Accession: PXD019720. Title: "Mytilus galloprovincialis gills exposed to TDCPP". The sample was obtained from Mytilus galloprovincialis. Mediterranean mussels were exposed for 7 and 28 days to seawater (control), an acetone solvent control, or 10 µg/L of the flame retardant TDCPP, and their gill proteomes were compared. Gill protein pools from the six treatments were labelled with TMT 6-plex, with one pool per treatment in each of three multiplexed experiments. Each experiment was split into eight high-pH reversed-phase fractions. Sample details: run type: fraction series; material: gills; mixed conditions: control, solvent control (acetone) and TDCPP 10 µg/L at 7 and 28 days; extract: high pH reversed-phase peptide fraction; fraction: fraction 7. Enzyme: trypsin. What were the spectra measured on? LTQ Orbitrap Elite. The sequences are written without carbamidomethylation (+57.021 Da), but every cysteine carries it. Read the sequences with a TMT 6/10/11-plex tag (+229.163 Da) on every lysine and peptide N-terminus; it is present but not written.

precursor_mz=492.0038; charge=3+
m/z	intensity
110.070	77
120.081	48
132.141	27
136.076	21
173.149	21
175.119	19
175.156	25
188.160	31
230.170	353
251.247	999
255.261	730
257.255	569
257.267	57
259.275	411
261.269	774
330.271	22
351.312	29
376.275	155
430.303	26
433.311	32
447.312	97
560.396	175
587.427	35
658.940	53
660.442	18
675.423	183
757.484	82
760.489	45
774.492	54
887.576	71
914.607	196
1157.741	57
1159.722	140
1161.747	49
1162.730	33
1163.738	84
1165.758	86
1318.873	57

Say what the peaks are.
[(376.275, "y1+ +K"), (447.312, "y2+ +A"), (560.396, "y3+ +L"), (675.423, "y4+ +D"), (774.492, "y5+ +V"), (887.576, "y6+ +L"), (587.427, "b1+ +K"), (914.607, "b4+ +LVD"), (230.170, "cleaved tag")]

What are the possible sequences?
KLVDLAK
Posterior probability: 98%
Other contenders: none

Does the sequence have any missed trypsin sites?
The sequence shows 1: after K1.

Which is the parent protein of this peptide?
Cilia- and flagella-associated protein 43 (MGAL_10B058930, A0A8B6DYY6), residues 1697 to 1703 (other genes whose proteins hold it: 4).